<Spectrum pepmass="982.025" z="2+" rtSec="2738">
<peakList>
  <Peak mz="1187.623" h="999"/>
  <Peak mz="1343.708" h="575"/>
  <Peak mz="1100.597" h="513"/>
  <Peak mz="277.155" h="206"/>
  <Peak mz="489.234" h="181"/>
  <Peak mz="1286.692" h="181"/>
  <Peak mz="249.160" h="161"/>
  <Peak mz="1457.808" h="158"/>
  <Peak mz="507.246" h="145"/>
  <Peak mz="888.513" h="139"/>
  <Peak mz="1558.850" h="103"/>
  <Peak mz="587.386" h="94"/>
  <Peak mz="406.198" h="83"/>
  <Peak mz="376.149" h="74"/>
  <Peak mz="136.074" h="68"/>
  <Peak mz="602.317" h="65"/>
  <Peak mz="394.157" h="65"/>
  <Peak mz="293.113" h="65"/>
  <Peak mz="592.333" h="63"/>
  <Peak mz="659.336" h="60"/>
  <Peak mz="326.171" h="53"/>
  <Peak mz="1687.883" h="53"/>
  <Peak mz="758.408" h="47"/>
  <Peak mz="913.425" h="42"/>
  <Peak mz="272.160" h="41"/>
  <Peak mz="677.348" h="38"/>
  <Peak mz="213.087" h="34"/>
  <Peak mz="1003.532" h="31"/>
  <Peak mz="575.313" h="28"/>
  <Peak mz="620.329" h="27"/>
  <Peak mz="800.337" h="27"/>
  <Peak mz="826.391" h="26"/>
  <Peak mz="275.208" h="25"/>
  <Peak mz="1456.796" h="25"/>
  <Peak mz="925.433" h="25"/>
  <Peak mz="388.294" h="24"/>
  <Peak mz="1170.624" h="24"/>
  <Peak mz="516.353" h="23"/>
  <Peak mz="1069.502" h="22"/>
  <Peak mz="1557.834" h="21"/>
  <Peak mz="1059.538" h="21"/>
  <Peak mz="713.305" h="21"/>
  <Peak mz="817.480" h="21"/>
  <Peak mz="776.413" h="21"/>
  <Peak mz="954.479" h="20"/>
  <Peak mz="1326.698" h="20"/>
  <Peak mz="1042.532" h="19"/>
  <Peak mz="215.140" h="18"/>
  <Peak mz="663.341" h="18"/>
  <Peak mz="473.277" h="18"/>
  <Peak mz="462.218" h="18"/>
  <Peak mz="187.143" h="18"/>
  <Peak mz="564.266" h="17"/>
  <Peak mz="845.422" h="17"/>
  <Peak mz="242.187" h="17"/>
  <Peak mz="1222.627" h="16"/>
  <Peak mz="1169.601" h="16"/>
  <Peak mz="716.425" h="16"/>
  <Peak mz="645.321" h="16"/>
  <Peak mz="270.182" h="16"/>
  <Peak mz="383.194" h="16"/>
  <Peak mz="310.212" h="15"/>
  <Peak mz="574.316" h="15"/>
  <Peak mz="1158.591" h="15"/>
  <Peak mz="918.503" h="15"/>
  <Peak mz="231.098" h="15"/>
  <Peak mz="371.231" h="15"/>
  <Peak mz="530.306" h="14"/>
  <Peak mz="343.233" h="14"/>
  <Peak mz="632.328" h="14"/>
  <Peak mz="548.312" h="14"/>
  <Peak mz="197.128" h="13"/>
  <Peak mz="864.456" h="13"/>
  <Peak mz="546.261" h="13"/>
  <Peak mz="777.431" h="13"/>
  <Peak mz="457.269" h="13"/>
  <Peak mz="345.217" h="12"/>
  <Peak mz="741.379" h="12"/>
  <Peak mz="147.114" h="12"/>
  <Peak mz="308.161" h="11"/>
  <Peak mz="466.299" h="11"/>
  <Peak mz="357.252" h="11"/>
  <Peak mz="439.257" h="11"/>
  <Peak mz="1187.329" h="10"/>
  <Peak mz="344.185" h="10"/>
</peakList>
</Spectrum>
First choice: LYETLGVSPDATEAQLKK
Est. probability: 0.99
Competing matches: none close
Modified residues: none
Molecular formula: C87H143N21O30
Calculated mass: 1962.0310 Da
Share of listed intensity explained: 81%
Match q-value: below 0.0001
Protein match: Mitochondrial protein import protein MAS5 (SMACR_00364, A0A8S8ZR98)
Location: 7-24
Protein's organism: Sordaria macrospora
Order taken from the database: L1-Y2
Peak identities:
imm(Y)	136.07
y1+	147.11
int(TL-CO)	187.14
int(TL-H2O)	197.13
int(PD)	213.09
int(TL)	215.14
int(ET)	231.10
int(LK)	242.19
a2+	249.16
int(LGV)	270.18
int(TLG)	272.16
y2+	275.21
b2+	277.16
int(YE)	293.11
int(TLGV)	371.23
int(YET-H2O)	376.15
y3+	388.29
int(YET)	394.16
b3+	406.20
b4-H2O+	489.23
b4+	507.25
y4+	516.35
y5+	587.39
a5+	592.33
b5-H2O+	602.32
b5+	620.33
b6-H2O+	659.34
b6+	677.35
y6+	716.43
b7-H2O+	758.41
b7+	776.41
y7+	817.48
y8+	888.51
y9+	1003.53
y10+	1100.60
y11-H2O+	1169.60
y11+	1187.62
y12+	1286.69
y13-NH3+	1326.70
y13+	1343.71
y14+	1456.80
y15+	1557.83

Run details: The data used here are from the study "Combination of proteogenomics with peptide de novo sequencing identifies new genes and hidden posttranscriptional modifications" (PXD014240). The biological source of the sample is Sordaria macrospora. Experimental condition: strain: R19027 (wild type); genotype: wild type; genome: PRJNA391581; material: mycelium; time: 7 days; medium: BMM liquid medium; method: trypsin digestion, pH 8. Protease: trypsin.